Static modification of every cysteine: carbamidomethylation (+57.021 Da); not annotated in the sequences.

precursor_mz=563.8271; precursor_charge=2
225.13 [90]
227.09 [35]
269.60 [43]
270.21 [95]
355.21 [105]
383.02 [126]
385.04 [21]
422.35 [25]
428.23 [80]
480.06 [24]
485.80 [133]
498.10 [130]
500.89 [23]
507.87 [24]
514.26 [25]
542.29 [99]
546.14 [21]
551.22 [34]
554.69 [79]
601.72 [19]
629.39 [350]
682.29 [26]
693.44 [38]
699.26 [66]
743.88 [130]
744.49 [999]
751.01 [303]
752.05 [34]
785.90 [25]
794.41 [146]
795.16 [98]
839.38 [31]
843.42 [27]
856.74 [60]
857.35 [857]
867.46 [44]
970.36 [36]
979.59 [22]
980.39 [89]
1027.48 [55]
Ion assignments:
mz,ion
428.23,y(4)
542.29,y(5) +N
629.39,y(6) +S
744.49,y(7) +D
857.35,y(8) +I
970.36,y(9) +I
485.80,y(9)(2+)
1027.48,y(10) +G
514.26,y(10)(2+)
270.21,b(3) +VGI
383.02,b(4) +I
498.10,b(5) +D
699.26,b(7) +SN
867.46,b(9) +PA
980.39,b(10) +L
480.06,b(5)-H2O
682.29,b(7)-NH3
355.21,a(4)
554.69,p-H2O(2+)
Proposed peptides: {"VGIIDSNPALK": "confident, 99%"}
Elemental formula: C50H87N13O16
Precursor mass error: +0.2 ppm
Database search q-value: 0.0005
Residues the ladder does not order: P8-A9

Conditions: Species of origin: Oryza sativa. Shotgun proteogenomics of undifferentiated cultured rice cells to build a proteome database that maps peptides to the rice genome and finds novel gene features. Tryptic digests were analysed unfractionated or after strong cation exchange or isoelectric focusing fractionation. Sample conditions: material: undifferentiated cultured cells; extract: tryptic digest; fraction: SCX fraction 2. Protease for the digest: trypsin. Spectra from LTQ Orbitrap. Fragment tolerance: 0.5 m/z.